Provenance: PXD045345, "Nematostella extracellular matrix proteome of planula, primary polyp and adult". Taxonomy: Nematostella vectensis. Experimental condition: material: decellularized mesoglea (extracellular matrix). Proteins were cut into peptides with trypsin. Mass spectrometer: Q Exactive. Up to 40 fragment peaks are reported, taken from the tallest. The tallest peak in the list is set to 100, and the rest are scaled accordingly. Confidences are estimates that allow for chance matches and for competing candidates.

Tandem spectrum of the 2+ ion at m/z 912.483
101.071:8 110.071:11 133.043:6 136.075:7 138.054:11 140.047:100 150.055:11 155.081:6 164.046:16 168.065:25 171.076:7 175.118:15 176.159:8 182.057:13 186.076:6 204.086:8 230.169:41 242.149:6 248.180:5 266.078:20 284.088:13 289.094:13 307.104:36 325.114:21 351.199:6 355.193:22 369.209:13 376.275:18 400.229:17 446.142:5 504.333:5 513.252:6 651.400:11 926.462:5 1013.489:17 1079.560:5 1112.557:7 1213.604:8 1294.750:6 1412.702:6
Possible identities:
- LGIQAQTVSC[+57.0215]DFQK[+229.1629] | 0.90
Elemental formula: C76[13C]4H131N20[15N]O25S
Share of listed intensity explained: 23%
Bond coverage: 8 of 13
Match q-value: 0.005
Protein: Proteasome subunit beta (NEMVEDRAFT_v1g99390, A7S085)
Fragment annotation: 101.071 imm. Q, 133.043 imm. C(cam), 230.169 whole tag, 376.275 y1+, 504.333 y2+, 651.400 y3+, 926.462 y5+, 1013.489 y6+, 1112.557 y7+, 1213.604 y8+, 1412.702 y10+